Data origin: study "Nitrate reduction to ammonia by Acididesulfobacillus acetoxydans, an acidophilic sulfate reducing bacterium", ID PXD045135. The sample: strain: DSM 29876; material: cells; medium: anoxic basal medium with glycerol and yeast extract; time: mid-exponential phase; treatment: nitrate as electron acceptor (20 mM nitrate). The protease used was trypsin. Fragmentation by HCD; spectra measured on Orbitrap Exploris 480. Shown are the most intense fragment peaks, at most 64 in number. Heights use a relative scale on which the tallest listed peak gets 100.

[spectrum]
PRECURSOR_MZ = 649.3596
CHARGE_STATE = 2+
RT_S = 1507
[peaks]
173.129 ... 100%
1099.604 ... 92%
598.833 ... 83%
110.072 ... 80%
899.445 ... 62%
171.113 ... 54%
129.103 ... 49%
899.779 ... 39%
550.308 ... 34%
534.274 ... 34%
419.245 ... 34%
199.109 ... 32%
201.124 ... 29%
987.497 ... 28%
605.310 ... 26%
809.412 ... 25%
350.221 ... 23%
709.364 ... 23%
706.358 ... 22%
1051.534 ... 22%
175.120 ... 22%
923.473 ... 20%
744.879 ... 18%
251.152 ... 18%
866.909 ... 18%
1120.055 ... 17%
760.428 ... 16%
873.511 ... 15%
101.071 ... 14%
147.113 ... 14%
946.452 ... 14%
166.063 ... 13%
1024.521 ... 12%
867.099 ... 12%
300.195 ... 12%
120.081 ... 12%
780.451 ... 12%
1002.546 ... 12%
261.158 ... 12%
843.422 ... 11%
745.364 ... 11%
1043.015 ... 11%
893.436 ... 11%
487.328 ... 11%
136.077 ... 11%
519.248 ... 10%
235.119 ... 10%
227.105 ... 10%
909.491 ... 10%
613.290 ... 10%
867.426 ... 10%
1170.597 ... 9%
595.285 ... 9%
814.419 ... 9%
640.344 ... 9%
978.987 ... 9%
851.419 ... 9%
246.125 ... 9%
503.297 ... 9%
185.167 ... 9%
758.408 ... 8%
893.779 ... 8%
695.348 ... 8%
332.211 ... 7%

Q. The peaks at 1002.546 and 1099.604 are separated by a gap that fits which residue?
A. The step is 97.058; proline (P) has residue mass 97.053 and matches it.

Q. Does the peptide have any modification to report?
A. Negative.

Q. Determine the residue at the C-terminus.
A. Lysine, written K.

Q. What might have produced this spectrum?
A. TPPELSADILNK (near certain, 99%)

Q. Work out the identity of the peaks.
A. 1099.604: y10 | 598.833: y11^2 | 171.113: a2 | 129.103: y1-H2O | 550.308: y10^2 | 199.109: b2 | 760.428: y7 | 873.511: y8 | 147.113: y1 | 1002.546: y9 | 261.158: y2 | 487.328: y4 | 613.290: PELSAD internal

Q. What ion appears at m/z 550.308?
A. The ion y10^2 gives the peak at m/z 550.308; it corresponds to the last 10 residues (PELSADILNK), charge 2+.

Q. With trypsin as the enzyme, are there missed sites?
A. No, none.